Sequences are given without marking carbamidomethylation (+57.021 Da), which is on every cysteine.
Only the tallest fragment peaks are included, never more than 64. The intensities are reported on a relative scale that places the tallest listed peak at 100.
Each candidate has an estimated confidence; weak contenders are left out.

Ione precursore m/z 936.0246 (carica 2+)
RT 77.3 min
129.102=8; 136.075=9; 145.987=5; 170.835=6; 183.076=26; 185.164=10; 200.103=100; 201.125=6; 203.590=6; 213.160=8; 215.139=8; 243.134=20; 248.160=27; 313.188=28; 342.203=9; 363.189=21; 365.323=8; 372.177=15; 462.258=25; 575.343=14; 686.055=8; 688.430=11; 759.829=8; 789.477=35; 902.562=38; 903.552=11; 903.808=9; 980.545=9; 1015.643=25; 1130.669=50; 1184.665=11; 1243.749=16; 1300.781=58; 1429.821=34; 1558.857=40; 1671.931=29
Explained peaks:
ion	m/z
y2 +TK	248.160
y3 +D	363.189
y4 +V	462.258
y5 +L	575.343
y6 +L	688.430
y7 +T	789.477
y8 +L	902.562
y9 +I	1015.643
y10 +D	1130.669
y11 +L	1243.749
y12 +G	1300.781
y13 +E	1429.821
y14 +E	1558.857
y15 +L	1671.931
b2 +AQ	200.103
b3 +L	313.188
y1-18	129.102
b2-17	183.076
int(LV-28)	185.164
int(LV)	213.160
int(LT)	215.139
int(LE)	243.134
int(LDI)	342.203
int(LEE)	372.177
Call: AQLEEGLDILTLLVDTK
Reliability: 0.99
Other contenders: none
Modifications: none | Elemental formula: C83H143N19O29 | Protein match: Tyrosine--tRNA ligase (tyrS, B0ME17) | Location: 336-352 | Residues whose order the peaks leave open: A1-Q2, T16-K17

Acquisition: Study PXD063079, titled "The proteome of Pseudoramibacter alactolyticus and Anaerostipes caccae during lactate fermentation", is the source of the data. Species in the dataset: Anaerostipes caccae and Pseudoramibacter alactolyticus. Experimental condition: material: cells; time: mid-exponential phase. Cleaved with trypsin. Instrument and fragmentation method: Q Exactive, HCD.